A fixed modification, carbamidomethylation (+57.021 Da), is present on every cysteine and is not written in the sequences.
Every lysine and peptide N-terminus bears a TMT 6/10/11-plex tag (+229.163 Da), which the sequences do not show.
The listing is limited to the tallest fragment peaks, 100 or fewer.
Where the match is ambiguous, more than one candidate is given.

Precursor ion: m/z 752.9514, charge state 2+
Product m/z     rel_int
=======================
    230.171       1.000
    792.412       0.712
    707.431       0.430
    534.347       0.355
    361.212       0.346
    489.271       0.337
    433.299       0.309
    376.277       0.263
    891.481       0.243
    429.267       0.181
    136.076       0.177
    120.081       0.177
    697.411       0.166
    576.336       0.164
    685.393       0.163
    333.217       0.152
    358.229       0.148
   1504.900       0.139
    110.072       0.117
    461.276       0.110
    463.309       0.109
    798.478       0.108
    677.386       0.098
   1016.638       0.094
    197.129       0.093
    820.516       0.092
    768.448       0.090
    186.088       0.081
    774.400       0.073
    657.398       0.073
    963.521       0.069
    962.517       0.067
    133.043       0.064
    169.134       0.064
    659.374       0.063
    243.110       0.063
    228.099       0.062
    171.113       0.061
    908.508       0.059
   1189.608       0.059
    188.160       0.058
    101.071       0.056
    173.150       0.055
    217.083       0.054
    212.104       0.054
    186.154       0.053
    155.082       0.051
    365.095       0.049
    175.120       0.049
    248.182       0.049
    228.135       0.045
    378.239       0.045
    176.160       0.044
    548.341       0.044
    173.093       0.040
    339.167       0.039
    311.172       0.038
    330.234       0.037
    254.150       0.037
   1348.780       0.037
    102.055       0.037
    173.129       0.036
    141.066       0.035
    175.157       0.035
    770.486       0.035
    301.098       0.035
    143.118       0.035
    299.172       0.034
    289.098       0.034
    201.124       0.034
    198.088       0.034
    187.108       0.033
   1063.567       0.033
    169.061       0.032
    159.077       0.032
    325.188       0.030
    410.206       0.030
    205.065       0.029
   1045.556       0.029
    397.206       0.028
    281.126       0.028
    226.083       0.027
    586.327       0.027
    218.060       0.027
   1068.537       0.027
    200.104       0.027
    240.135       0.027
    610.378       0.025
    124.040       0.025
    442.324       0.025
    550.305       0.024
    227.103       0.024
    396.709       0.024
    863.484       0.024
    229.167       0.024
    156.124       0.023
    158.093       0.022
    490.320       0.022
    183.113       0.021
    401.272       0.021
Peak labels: 230.171 cleaved tag; 707.431 y4; 361.212 b1; 489.271 b2; 376.277 y1; 120.081 Imm-F; 685.393 b4; 333.217 a1; 1504.900 prec; 461.276 a2; 463.309 y2; 798.478 b5; 1016.638 y7; 820.516 y5; 657.398 a4; 101.071 Imm-Q; 770.486 a5; 325.188 int(QPV); 586.327 b3; 610.378 y3
Best hit: MQPVLPFSK (prob. 99%)
Formula: C65[13C]8H119N13[15N]2O16S
Calculated monoisotopic mass: 1503.8889 Da
Precursor error: -0.4 ppm
Share of listed intensity explained: 40%
Cleavages seen: 8 of 8
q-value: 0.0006
Order not fixed by the main ion series: none

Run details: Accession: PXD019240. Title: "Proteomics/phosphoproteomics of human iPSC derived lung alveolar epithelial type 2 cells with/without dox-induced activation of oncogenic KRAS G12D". Organism(s): Homo sapiens. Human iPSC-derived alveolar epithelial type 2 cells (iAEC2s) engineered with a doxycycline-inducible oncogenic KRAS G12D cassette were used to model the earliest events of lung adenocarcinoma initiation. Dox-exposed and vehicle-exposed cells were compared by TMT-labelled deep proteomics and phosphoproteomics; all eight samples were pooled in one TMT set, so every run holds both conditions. Recorded for this sample: strain: iPSC line with NKX2-1 GFP and SFTPC tdTomato reporters; material: iPSC-derived alveolar epithelial type 2 cells; genotype: doxycycline-inducible KRAS G12D in AAVS1; extract: whole proteome; tmt mix: doxycycline vs vehicle. The proteins were cleaved with trypsin. Recorded on Q Exactive HF-X. Peaks come from MaxQuant's processed lists, in which most multiply charged fragments are given as 1+.